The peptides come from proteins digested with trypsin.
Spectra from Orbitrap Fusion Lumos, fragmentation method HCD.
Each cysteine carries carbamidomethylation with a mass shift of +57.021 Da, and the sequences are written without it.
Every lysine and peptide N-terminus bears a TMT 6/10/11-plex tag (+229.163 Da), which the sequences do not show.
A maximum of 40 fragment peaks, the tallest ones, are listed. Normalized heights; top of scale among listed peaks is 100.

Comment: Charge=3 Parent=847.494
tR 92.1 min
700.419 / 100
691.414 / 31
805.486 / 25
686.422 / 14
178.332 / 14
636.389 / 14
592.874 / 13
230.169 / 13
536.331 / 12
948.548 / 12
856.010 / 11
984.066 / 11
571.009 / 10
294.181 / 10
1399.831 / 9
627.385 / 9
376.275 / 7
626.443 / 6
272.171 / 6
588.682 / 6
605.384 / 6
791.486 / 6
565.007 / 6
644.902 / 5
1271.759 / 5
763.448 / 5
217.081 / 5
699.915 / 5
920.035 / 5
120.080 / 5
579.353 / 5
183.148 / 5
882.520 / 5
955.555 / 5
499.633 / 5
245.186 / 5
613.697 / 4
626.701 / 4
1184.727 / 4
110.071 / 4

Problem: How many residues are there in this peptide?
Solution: 21 residues long.

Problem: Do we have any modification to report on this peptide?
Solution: No reportable modification.

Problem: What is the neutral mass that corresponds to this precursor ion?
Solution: By the relation M = (m/z − 1.00728) × 3, M is 2539.460 Da.

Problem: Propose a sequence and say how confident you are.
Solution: GKVQAELSQPLTAGGAISELL (firm)

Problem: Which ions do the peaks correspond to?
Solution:
245.186	y2
536.331	b6++
1184.727	b7
592.874	b7++
1271.759	b8
636.389	b8++
1399.831	b9
700.419	b9++
805.486	b11++
856.010	b12++
920.035	b14++
948.548	b15++
984.066	b16++
626.443	b2-H2O
627.385	b8-H2O++
691.414	b9-H2O++
882.520	b13-H2O++
217.081	internal SE
230.169	cleaved tag

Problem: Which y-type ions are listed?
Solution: y2.

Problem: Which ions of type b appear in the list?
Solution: b6, b7, b8, b9, b11, b12, b14, b15 and b16.

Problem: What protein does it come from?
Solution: Retinoblastoma-binding protein 5 (RBBP5, Q15291), residues 518 to 538.